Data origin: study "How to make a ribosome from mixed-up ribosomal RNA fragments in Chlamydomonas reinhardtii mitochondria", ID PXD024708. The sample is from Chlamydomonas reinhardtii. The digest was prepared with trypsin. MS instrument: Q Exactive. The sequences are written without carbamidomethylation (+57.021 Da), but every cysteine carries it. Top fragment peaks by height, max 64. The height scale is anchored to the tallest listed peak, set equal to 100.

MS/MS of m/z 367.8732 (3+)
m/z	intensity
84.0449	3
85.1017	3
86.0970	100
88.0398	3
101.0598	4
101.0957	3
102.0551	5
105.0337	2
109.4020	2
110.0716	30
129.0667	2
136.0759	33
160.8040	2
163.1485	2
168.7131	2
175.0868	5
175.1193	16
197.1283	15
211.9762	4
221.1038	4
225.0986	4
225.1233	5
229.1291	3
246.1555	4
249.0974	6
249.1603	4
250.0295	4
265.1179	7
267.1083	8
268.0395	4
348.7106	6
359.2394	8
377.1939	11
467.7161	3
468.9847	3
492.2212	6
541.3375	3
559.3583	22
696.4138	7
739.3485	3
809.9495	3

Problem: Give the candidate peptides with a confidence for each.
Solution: LYEHSLLAR (very strong, 99%)

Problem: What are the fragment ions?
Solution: 175.1193: y1, 246.1555: y2, 359.2394: y3, 559.3583: y5, 696.4138: y6, 348.7106: y6 2+, 229.1291: y2-NH3, 249.1603: a2, 225.0986: int(HS), 249.0974: int(EH-H2O), 267.1083: int(EH), 84.0449: immonium E-H2O, 86.0970: immonium L/I, 102.0551: immonium E, 110.0716: immonium H, 136.0759: immonium Y

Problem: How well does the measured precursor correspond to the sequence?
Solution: Theory gives m/z 367.8732; the error is then -0.1 ppm.

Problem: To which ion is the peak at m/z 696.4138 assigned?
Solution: The signal at m/z 696.4138 corresponds to y6, namely the last 6 residues (HSLLAR), charge 1+.

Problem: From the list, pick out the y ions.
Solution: y1, y2, y3, y5 and y6.

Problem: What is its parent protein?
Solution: Uncharacterized protein (CHLRE_02g091450v5, A0A2K3E198), residues 315 to 323.